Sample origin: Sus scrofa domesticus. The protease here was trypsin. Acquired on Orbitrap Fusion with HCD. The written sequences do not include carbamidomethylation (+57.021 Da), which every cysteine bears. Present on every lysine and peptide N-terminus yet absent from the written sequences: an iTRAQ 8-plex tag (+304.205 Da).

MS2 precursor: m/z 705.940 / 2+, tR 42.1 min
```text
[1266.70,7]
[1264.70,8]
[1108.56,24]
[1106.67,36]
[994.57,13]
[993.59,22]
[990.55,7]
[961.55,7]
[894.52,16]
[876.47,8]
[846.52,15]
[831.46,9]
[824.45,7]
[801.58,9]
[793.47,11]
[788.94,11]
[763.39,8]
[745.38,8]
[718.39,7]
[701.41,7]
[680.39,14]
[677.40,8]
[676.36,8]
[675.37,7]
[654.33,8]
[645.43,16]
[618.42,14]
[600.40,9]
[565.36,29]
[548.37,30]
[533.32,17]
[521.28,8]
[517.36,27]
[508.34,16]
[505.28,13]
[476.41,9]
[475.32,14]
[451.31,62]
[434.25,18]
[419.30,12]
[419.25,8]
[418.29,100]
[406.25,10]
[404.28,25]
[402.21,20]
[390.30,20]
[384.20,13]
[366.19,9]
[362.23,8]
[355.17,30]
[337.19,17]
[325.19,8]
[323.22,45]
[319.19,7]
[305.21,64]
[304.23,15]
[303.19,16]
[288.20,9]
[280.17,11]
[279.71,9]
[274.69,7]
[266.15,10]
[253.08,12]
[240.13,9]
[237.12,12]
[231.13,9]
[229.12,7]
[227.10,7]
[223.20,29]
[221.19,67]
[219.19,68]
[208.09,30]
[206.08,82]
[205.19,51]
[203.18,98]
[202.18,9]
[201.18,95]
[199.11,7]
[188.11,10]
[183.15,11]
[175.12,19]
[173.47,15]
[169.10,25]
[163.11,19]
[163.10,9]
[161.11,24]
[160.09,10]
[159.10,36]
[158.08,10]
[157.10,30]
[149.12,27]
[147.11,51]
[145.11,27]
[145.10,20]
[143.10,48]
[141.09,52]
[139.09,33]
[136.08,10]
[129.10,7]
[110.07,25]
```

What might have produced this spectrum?
IVTLDGGK - 99%

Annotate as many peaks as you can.
b1 at 418.29; y1 at 451.31; y3 at 565.36; b2 at 517.36; y7 at 993.59; a1 at 390.30; y6 at 894.52; y2 at 508.34; b5 at 846.52; y4 at 680.39; b3 at 618.42; y5 at 793.47; b3-H2O at 600.40

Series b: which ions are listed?
b1, b2, b3 and b5.

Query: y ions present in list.
y1, y2, y3, y4, y5, y6 and y7.

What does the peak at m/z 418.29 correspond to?
The peak at m/z 418.29 is b1: the first residue (I), charge 1+.

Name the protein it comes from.
Fatty acid-binding protein, heart (FABP3, O02772), residues 84 to 91 (shared; other genes: 9).